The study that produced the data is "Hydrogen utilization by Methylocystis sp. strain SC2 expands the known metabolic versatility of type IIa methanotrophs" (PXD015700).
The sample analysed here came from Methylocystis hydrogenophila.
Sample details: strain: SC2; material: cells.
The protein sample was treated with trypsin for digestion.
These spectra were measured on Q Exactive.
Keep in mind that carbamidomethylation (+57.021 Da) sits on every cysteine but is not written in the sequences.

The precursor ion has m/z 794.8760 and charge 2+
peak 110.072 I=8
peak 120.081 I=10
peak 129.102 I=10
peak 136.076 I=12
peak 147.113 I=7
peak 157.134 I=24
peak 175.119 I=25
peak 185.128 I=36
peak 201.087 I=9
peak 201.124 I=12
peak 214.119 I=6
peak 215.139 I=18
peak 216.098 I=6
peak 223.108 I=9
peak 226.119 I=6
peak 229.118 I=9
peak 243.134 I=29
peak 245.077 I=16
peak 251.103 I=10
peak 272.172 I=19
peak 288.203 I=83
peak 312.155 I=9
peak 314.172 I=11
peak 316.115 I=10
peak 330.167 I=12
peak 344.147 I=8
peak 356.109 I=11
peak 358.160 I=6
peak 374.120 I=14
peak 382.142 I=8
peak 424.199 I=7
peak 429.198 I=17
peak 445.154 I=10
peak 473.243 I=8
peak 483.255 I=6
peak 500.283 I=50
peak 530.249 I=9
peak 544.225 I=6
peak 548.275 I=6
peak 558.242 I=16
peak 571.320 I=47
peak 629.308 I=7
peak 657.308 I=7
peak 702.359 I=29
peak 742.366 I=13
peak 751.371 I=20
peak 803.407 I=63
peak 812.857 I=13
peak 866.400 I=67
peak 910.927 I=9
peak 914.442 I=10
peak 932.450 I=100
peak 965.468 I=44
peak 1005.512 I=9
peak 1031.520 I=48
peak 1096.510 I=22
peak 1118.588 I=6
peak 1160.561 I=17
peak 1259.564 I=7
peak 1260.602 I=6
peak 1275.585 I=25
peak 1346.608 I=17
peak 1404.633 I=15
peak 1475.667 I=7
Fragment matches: 175.119 -> y1, 288.203 -> y2, 500.283 -> y4, 571.320 -> y5, 702.359 -> y6, 803.407 -> y7, 932.450 -> y8, 1031.520 -> y9, 1160.561 -> y10, 1275.585 -> y11, 1404.633 -> y12, 1475.667 -> y13, 185.128 -> b2, 314.172 -> b3, 429.198 -> b4, 558.242 -> b5, 657.308 -> b6, 483.255 -> y4-17, 914.442 -> y8-18, 157.134 -> a2, 530.249 -> a5, 201.087 -> internal AE, 201.124 -> internal EV-28, 229.118 -> internal EV, 245.077 -> internal ED, 312.155 -> internal VET-18, 316.115 -> internal AED, 330.167 -> internal VET, 344.147 -> internal DEV, 356.109 -> internal EDE-18, 358.160 -> internal EVE, 374.120 -> internal EDE, 445.154 -> internal AEDE
Rank 1: LAEDEVETMAPDIR (confident, 99%)
Elemental formula: C66H109N17O26S; Monoisotopic mass: 1587.7450 Da; Precursor mass error: -4.8 ppm; Cleavages seen: 12 of 13; Source protein: Probable glycine dehydrogenase (decarboxylating) subunit 1 (gcvPA, A0ABX6EI87); Stretches of unproven order: P11-D12